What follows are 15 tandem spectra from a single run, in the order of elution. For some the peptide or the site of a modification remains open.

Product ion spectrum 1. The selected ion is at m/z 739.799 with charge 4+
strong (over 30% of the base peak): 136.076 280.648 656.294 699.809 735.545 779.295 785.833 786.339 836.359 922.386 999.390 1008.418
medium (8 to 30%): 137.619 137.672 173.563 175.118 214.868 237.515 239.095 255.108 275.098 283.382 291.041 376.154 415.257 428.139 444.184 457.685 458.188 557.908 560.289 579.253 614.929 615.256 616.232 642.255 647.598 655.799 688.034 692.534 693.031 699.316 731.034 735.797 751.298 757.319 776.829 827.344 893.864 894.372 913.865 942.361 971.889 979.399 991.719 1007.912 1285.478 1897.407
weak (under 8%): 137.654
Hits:
- GDDRDGYYGNGDTGDSHQQNEN(+0.98)GGRDR [very likely]
Modifications: deamidation on N22
Monoisotopic mass: 2955.1636 Da
Intensity explained: 74%
Observed mass: 2955.167 Da
Residues whose order the peaks leave open: G1-R4, D5-G6, H17-N22, G23-D26
Explained peaks: 136.076 imm. Y, 175.118 y1, 280.648 y5++, 444.184 b4, 557.908 y15+++, 560.289 y5, 579.253 y10-NH3++, 615.256 y17+++, 616.232 b6, 656.294 y11++, 699.809 y12++, 735.545 parent-NH3++++, 735.797 parent-NH3++++ isotope, 751.298 a7, 757.319 y13++, 776.829 y14-H2O++, 779.295 b7, 785.833 y14++, 786.339 y14++ isotope, 827.344 y15-H2O++, 836.359 y15++, 893.864 y16++, 894.372 y16++ isotope, 913.865 y17-NH3++, 922.386 y17++, 942.361 b8, 979.399 y18++, 999.390 b9, 1007.912 y19++, 1008.418 y19++ isotope, 1285.478 b12

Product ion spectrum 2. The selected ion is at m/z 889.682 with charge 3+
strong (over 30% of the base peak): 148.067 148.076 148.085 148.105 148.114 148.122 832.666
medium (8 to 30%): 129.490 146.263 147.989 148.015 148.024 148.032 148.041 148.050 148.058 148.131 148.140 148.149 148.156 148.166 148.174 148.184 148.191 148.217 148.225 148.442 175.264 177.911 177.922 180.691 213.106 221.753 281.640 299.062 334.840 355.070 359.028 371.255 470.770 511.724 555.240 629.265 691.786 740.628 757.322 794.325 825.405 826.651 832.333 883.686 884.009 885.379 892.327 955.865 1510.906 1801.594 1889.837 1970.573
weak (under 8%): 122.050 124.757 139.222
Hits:
- GDDRDGYYGNGDTGDSHQQN(-17.03)ENGGR [long shot]
- GDDRDGYYGNGDTGDSHQQNEN(-17.03)GGR [long shot]
The site of the modification is ambiguous.
Observed mass: 2666.024 Da
Explained peaks (best match): 511.724 y9++, 555.240 y10++, 629.265 y6, 691.786 y13++, 757.322 y7, 832.333 y23+++, 832.666 y23+++ isotope, 883.686 parent-H2O+++, 884.009 parent-NH3+++, 885.379 y8, 955.865 b18++

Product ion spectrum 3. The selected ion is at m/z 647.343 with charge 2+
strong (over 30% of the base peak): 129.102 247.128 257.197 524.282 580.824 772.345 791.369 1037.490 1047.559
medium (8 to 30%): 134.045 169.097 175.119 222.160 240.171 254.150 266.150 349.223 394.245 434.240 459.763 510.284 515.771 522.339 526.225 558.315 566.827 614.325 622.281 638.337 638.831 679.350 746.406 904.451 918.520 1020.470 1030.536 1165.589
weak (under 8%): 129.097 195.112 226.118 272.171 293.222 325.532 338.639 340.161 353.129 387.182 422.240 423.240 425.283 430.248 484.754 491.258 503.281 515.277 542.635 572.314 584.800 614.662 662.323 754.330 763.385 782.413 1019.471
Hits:
- KKPPAPAGNGELD [near certain]
Modifications: none
Monoisotopic mass: 1292.6725 Da
Intensity explained: 65%
Observed mass: 1292.671 Da
Termini: one end was not made by the enzyme
Residues whose order the peaks leave open: P3-A5, P6-G10
Explained peaks: 134.045 y1, 169.097 PA internal, 195.112 PP internal, 226.118 PAG internal, 240.171 b2-NH3, 247.128 y2, 257.197 b2, 266.150 PPA internal, 340.161 PAGN internal, 394.245 KPPA internal, 422.240 b9-H2O++, 434.240 PPAPA internal, 459.763 b10++, 491.258 PPAPAG internal, 515.277 b11-H2O++, 515.771 b11-NH3++, 522.339 b5, 524.282 b11++, 526.225 PAGNGE internal, 572.314 b12-NH3++, 580.824 b12++, 638.337 parent-H2O++, 638.831 parent-NH3++, 754.330 y8-H2O, 772.345 y8, 918.520 b10, 1019.471 y11-H2O, 1020.470 y11-NH3, 1030.536 b11-NH3, 1037.490 y11, 1047.559 b11, 1165.589 y12

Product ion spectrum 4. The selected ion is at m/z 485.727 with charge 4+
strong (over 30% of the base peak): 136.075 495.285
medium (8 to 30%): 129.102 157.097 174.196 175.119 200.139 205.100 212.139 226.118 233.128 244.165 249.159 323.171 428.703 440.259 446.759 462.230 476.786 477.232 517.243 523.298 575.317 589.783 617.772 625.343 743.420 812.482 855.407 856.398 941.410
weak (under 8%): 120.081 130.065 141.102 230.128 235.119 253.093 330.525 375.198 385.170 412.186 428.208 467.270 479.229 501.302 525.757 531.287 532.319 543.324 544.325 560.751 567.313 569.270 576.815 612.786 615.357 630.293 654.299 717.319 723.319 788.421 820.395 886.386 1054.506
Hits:
- FIDHGH(+15.99)YPHNMLSAER [long shot]
- FIDH(+15.99)GHYPHNMLSAER [long shot]
The site of the modification is ambiguous.
Observed mass: 1938.879 Da
Explained peaks (best match): 120.081 imm. F, 136.075 imm. Y, 175.119 y1, 375.198 y3, 412.186 b10+++, 462.230 y4, 479.229 y8++, 560.751 b9++, 575.317 y5, 617.772 b10++, 723.319 b6, 820.395 y7, 886.386 b7, 1054.506 y9

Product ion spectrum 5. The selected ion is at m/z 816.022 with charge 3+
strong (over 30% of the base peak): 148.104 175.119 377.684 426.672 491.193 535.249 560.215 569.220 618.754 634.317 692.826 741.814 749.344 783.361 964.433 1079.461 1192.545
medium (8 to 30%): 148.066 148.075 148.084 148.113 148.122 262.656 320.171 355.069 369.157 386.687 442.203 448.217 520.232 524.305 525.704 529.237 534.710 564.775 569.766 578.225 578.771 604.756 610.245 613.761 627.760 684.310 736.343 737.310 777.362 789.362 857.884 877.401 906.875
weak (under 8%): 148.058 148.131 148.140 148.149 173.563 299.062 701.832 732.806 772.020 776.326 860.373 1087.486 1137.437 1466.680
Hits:
- RRQT(+79.97)DDESSVLDSQDVSSADR [near certain]
Modifications: phosphorylation on T4
Monoisotopic mass: 2445.0405 Da
Intensity explained: 76%
Observed mass: 2445.044 Da
Residues whose order the peaks leave open: R1-D5, S18-D20
Explained peaks: 148.104 b2-H2O++, 175.119 y1, 262.656 b4-H3PO4++, 320.171 b5-H3PO4++, 369.157 b5++, 377.684 b6-H3PO4++, 426.672 b6++, 442.203 b7-H3PO4++, 448.217 y4, 491.193 b7++, 524.305 b4-H3PO4, 525.704 b8-H2O++, 529.237 b9-H3PO4++, 534.710 b8++, 535.249 y5, 569.220 b9-H2O++, 578.225 b9++, 578.771 b10-H3PO4++, 618.754 b10-H2O++, 627.760 b10++, 634.317 y6, 692.826 b12-H3PO4++, 732.806 b12-H2O++, 736.343 b13-H3PO4++, 737.310 b5, 741.814 b12++, 749.344 y7, 776.326 b13-H2O++, 783.361 parent-H3PO4+++, 857.884 b15-H3PO4++, 860.373 y8-NH3, 877.401 y8, 906.875 b15++, 964.433 y9, 1079.461 y10, 1087.486 b20-H3PO4++, 1137.437 b9-H2O, 1192.545 y11

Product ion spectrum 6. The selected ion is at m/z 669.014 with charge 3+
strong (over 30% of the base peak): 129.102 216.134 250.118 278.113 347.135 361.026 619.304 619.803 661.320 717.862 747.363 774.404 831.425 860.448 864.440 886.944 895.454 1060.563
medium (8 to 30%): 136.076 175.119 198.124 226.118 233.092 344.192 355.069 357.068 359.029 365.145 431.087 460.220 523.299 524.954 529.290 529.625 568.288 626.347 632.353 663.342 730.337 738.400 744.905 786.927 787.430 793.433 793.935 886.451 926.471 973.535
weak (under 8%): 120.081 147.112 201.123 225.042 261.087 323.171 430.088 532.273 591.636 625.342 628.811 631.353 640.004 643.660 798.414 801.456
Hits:
- SKQNLIGERDPVQVYCR [near certain]
Modifications: none
Monoisotopic mass: 2004.0211 Da
Intensity explained: 37%
Observed mass: 2004.020 Da
Residues whose order the peaks leave open: G7-E8, R9-D10, P11-C16
Explained peaks: 136.076 imm. Y, 175.119 y1, 198.124 b2-H2O, 216.134 b2, 344.192 b3, 568.288 y9++, 640.004 y16+++, 661.320 y11++, 663.342 parent-NH3+++, 717.862 y12++, 774.404 y13++, 831.425 y14++, 864.440 y7, 886.451 y15-H2O++, 886.944 y15-NH3++, 895.454 y15++

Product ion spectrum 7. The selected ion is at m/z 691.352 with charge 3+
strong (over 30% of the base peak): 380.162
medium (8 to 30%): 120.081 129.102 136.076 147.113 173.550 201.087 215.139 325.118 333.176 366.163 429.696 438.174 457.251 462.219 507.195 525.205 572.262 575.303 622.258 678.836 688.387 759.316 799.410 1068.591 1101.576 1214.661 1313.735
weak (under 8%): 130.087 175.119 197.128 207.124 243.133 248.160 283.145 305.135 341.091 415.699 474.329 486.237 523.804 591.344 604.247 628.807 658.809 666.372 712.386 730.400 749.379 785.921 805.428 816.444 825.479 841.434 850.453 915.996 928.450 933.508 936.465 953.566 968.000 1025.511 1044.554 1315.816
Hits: unidentified
Observed mass: 2071.034 Da

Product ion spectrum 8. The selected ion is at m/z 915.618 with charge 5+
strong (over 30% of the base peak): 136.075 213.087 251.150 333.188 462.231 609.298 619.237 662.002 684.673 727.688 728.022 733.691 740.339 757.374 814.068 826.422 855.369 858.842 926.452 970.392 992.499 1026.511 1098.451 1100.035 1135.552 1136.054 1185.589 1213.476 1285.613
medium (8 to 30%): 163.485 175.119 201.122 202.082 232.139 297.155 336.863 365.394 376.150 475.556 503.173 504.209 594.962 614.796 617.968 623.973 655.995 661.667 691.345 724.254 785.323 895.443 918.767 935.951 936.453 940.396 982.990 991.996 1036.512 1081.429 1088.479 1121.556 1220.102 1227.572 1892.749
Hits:
- HLVTHHHHRPLNGDMSLSEAVSNISSPDYQDQDDMFETGR selected as M+1 [very likely]
Modifications: none
Monoisotopic mass: 4572.0571 Da
Intensity explained: 66%
Observed mass: 4573.054 Da (M+1 peak)
Residues whose order the peaks leave open: H1-L2, V3-D14, S18-E19, V21-N23, I24-S26, P27-Q30
Explained peaks: 136.075 imm. Y, 175.119 y1, 201.122 VT internal, 202.082 SN internal, 213.087 PD internal, 232.139 y2, 251.150 b2, 333.188 y3, 376.150 PDY internal, 462.231 y4, 504.209 PDYQ internal, 594.962 b15+++, 609.298 y5, 619.237 PDYQD internal, 623.973 b16+++, 661.667 b17+++, 662.002 b17+++ isotope, 733.691 b19+++, 740.339 y6, 757.374 b20+++, 826.422 b14++, 855.369 y7, 858.842 y14++, 926.452 b16-H2O++, 970.392 y8, 982.990 b17-H2O++, 991.996 b17++, 992.499 b17++ isotope, 1026.511 b18-H2O++, 1081.429 y9-NH3, 1098.451 y9, 1100.035 b19++, 1135.552 b20++, 1136.054 b20++ isotope, 1213.476 y10, 1285.613 b23++

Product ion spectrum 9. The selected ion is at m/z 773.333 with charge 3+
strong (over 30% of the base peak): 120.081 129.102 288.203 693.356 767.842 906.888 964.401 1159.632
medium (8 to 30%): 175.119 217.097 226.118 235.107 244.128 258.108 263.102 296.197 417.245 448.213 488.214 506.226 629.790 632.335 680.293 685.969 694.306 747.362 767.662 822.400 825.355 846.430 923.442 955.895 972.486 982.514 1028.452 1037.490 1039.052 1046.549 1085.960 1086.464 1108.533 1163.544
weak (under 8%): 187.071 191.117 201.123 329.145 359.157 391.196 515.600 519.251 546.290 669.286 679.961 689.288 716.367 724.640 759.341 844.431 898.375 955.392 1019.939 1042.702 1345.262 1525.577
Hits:
- FDKDYDFEQANTEFEELR, carrying a sodium ion in place of a proton (+21.982 Da) at an undetermined site [very likely]
Observed mass: 2316.977 Da
Explained peaks: 120.081 imm. F, 175.119 y1, 235.107 a2, 244.128 DK internal, 263.102 b2, 288.203 y2, 359.157 DKD internal, 391.196 b3, 417.245 y3, 488.214 b4-H2O, 506.226 b4, 519.251 y8++, 546.290 y4, 669.286 b5, 685.969 y16+++, 693.356 y5, 694.306 y11++, 767.662 parent-NH3+++, 767.842 y12++, 822.400 y6, 825.355 y13++, 898.375 y14-NH3++, 906.888 y14++, 923.442 y7, 955.392 y15-H2O++, 955.895 y15-NH3++, 964.401 y15++, 1019.939 y16-NH3++, 1028.452 y16++, 1037.490 y8, 1085.960 y17++, 1086.464 y17++ isotope, 1108.533 y9

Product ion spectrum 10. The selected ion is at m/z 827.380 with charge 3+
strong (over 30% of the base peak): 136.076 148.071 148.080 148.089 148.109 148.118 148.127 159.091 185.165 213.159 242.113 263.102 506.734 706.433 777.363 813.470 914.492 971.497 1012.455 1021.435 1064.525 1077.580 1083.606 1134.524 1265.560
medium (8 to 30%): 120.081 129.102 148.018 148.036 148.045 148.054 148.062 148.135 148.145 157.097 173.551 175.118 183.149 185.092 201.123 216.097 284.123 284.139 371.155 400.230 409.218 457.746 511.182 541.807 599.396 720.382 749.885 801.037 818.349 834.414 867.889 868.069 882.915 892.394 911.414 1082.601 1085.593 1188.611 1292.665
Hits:
- SPGEWSAGESLLMLEDAC(+57.02)KNER selected as M+1 [very likely]
Modifications: carbamidomethylation on C18
Monoisotopic mass: 2478.1155 Da
Intensity explained: 17%
Observed mass: 2479.118 Da (M+1 peak)
Residues whose order the peaks leave open: S1-P2, W5-A7, G8-L12, A17-E21
Explained peaks: 157.097 a2, 159.091 imm. W, 175.118 y1, 185.092 b2, 242.113 b3, 371.155 b4, 777.363 y6, 882.915 y15++, 892.394 y7, 1021.435 y8, 1134.524 y9, 1265.560 y10

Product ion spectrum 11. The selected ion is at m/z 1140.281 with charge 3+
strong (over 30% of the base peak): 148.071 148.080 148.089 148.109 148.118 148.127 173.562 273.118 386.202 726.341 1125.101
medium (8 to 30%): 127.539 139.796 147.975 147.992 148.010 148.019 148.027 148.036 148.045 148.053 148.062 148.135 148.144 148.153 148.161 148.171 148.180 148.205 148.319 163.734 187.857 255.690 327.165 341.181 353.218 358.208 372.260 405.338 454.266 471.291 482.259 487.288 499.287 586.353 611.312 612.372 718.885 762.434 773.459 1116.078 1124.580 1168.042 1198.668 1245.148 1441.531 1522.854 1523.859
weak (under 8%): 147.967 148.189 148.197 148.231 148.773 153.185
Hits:
- TGNLLLTSGVVDPQTGQVDPNLGQQISVVDKPK selected as M+1 [very likely]
Modifications: none
Monoisotopic mass: 3416.8151 Da
Intensity explained: 28%
Observed mass: 3417.821 Da (M+1 peak)
Residues whose order the peaks leave open: T1-N3, T7-D19, P20-L22, G23-V28, K31-K33
Explained peaks: 273.118 b3, 327.165 PQT internal, 341.181 DKP internal, 358.208 a4, 372.260 y3, 386.202 b4, 471.291 a5, 482.259 b5-NH3, 487.288 y4, 499.287 b5, 586.353 y5, 611.312 PQTGQV internal, 612.372 b6, 1116.078 y21-NH3++, 1198.668 y11, 1522.854 y14, 1523.859 y14 isotope

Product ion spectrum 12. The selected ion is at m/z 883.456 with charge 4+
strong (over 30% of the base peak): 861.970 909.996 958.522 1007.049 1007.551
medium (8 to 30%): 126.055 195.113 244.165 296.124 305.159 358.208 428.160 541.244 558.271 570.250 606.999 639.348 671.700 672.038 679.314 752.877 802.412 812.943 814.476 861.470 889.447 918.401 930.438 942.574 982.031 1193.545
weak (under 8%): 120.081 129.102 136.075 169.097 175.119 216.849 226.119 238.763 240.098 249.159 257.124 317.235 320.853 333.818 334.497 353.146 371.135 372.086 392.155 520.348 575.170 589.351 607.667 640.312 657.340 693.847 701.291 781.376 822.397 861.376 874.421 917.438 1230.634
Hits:
- QQMGLVSGFGPDTGAAPPPPPVNAWDKPISQTLR selected as M+1 [very likely]
Modifications: none
Monoisotopic mass: 3528.7824 Da
Intensity explained: 66%
Observed mass: 3529.795 Da (M+1 peak)
Residues whose order the peaks leave open: M3-L5, S7-A16, P21-D26, P28-L33
Explained peaks: 120.081 imm. F, 169.097 AP internal, 175.119 y1, 195.113 PP internal, 240.098 b2-NH3, 257.124 b2, 371.135 b3-NH3, 428.160 b4-NH3, 541.244 b5-NH3, 558.271 b5, 606.999 y16+++, 639.348 y17+++, 640.312 b6-NH3, 657.340 b6, 671.700 y18+++, 672.038 y18+++ isotope, 812.943 y14++, 814.476 y7, 861.470 y15++, 861.970 y15++ isotope, 909.996 y16++, 942.574 y8, 958.522 y17++, 1007.049 y18++, 1007.551 y18++ isotope

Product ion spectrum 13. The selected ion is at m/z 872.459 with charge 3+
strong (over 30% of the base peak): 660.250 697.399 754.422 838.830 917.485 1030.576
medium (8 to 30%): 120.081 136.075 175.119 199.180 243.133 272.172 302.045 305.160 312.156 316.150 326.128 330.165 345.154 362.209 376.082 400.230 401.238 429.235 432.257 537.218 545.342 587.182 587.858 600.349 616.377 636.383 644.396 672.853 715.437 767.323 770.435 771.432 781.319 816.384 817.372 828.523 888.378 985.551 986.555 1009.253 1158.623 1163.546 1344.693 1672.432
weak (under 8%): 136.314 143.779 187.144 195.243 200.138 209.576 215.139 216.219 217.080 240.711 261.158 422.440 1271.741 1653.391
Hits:
- INDVVEVGSGNGTTLQLYGPSIQPR selected as M+1 [very likely]
Modifications: none
Monoisotopic mass: 2613.3398 Da
Intensity explained: 35%
Observed mass: 2614.355 Da (M+1 peak)
Residues whose order the peaks leave open: I1-L15, S21-I22
Explained peaks: 136.075 imm. Y, 175.119 y1, 200.138 a2, 272.172 y2, 400.230 y3, 600.349 y5, 697.399 y6, 754.422 y7, 917.485 y8, 1030.576 y9, 1158.623 y10

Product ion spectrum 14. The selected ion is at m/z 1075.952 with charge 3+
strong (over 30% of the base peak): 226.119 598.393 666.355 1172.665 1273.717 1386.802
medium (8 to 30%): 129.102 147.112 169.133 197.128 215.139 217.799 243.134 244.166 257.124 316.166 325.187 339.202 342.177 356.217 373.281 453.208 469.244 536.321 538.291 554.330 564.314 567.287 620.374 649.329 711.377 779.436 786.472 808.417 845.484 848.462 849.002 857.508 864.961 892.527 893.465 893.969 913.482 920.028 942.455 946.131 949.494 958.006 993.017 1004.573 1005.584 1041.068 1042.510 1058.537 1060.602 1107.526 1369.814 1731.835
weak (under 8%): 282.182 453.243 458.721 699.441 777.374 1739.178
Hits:
- LSKPQPQLPLAPVQQNVLTPAFASTPQLLK selected as M+1 [very likely]
Modifications: none
Monoisotopic mass: 3223.8333 Da
Intensity explained: 56%
Observed mass: 3224.834 Da (M+1 peak)
Residues whose order the peaks leave open: L1-Q5, P6-Q7, P9-V13, Q14-V17, P20-A21, P26-Q27
Explained peaks: 129.102 y1-H2O, 147.112 y1, 282.182 PLA internal, 316.166 PAF internal, 325.187 PVQ internal, 339.202 PQL internal, 342.177 QNV internal, 373.281 y3, 453.243 PVQQ internal, 536.321 b5-H2O, 554.330 b5, 564.314 PQPQL internal, 567.287 PVQQN internal, 598.393 y5, 620.374 PQLPLA internal, 666.355 PVQQNV internal, 699.441 y6, 779.436 b7, 786.472 y7, 857.508 y8, 892.527 b8, 920.028 b17++, 1004.573 y9, 1005.584 y9 isotope, 1172.665 y11, 1273.717 y12, 1369.814 b13, 1386.802 y13

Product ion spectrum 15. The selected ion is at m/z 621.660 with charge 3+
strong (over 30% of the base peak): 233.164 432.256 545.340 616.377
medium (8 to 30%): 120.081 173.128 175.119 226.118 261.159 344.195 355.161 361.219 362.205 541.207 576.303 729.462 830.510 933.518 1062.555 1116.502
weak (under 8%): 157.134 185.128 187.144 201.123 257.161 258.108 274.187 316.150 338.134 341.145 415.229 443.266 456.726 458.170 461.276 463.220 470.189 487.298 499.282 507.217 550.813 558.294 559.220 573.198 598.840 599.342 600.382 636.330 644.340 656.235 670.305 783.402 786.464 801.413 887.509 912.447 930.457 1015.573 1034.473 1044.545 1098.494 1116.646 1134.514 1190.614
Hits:
- LFTVDPQECTIALASVR [near certain]
Modifications: none
Monoisotopic mass: 1861.9608 Da
Intensity explained: 88%
Observed mass: 1861.958 Da
Residues whose order the peaks leave open: L1-F2
Explained peaks: 120.081 imm. F, 157.134 IA-CO internal, 173.128 TV-CO internal, 175.119 y1, 185.128 IA internal, 201.123 TV internal, 226.118 PQ internal, 233.164 a2, 257.161 y2-NH3, 258.108 QE internal, 261.159 b2, 274.187 y2, 316.150 TVD internal, 341.145 DPQ internal, 344.195 b3-H2O, 355.161 PQE internal, 361.219 y3, 362.205 b3, 415.229 y4-NH3, 432.256 y4, 443.266 b4-H2O, 458.170 PQEC internal, 461.276 b4, 463.220 FTVD internal, 470.189 DPQE internal, 545.340 y5, 558.294 b5-H2O, 559.220 PQECT internal, 576.303 b5, 616.377 y6, 644.340 y12++, 729.462 y7, 783.402 b7-H2O, 801.413 b7, 830.510 y8, 912.447 b8-H2O, 930.457 b8, 933.518 y9, 1044.545 y10-H2O, 1062.555 y10, 1116.502 b10-H2O, 1134.514 b10, 1190.614 y11

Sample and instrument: The sample was digested using trypsin. Mass spectrometer: Orbitrap Fusion.